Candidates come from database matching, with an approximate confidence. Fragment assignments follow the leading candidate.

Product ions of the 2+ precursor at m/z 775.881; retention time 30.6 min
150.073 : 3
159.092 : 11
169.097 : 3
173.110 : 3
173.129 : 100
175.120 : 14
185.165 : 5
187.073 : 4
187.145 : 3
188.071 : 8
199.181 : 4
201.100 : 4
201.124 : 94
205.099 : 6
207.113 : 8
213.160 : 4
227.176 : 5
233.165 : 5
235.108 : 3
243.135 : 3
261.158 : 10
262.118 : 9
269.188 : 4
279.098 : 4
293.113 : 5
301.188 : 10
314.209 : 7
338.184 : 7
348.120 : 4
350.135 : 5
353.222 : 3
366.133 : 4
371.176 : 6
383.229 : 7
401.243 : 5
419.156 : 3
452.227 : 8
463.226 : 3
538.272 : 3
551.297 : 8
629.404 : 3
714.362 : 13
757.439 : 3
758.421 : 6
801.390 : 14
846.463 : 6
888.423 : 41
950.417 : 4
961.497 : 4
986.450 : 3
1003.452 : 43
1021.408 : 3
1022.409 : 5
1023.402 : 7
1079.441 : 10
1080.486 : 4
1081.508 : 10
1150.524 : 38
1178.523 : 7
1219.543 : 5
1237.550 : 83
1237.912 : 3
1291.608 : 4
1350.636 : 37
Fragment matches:
- 175.120: y1 +R
- 338.184: y2 +Y
- 452.227: y3 +N
- 551.297: y4 +V
- 714.362: y5 +Y
- 801.390: y6 +S
- 888.423: y7 +S
- 1003.452: y8 +D
- 1150.524: y9 +F
- 1237.550: y10 +S
- 1350.636: y11 +I
- 201.124: b2 +TV
- 314.209: b3 +I
- 401.243: b4 +S
- 1219.543: y10-H2O
- 383.229: b4-H2O
- 173.129: a2
- 185.165: int(VI-CO)
- 207.113: int(SF-CO)
- 213.160: int(VI)
- 235.108: int(SF)
- 350.135: int(SFD)
Interpretation: TVISFDSSYVNYR
Match confidence: high
Modifications: none | Calculated monoisotopic mass: 1549.7413 Da | Matched intensity: 72% | Bond coverage: 11 of 12 | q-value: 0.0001 | Measured neutral mass: 1549.747 Da

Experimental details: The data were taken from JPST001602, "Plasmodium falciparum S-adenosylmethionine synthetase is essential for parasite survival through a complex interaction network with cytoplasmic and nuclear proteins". The sample: organism: Plasmodium falciparum; strain: NF54; extract: streptavidin pull-down of biotinylated proteins; method: nanoLC-MS/MS Orbitrap Exploris 480 DDA positive mode. Proteins were subjected to digestion with trypsin. MS2 fragmentation method: HCD.